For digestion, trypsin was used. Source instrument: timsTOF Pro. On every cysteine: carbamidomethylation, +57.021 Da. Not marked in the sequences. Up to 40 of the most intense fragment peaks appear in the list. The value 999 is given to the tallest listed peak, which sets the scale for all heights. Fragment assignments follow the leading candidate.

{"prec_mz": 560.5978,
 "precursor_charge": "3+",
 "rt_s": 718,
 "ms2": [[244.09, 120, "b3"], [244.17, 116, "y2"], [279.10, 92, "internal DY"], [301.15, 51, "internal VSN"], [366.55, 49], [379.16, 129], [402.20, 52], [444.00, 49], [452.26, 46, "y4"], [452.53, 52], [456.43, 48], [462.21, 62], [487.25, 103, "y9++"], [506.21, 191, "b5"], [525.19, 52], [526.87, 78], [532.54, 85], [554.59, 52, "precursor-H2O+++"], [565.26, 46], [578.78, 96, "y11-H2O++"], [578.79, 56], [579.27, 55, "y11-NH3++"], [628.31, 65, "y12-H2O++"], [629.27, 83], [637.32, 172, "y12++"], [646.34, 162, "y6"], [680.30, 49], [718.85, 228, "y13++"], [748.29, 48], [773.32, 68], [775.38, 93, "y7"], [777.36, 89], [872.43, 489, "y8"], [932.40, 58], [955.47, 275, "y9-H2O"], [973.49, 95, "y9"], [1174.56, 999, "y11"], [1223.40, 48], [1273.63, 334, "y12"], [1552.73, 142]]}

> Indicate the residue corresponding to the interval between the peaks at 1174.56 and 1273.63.
Gap of 99.07 observed, consistent with residue mass 99.07 for valine (V).

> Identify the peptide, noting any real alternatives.
1. GADYVSNTPEGHAHPK	very strong, 99%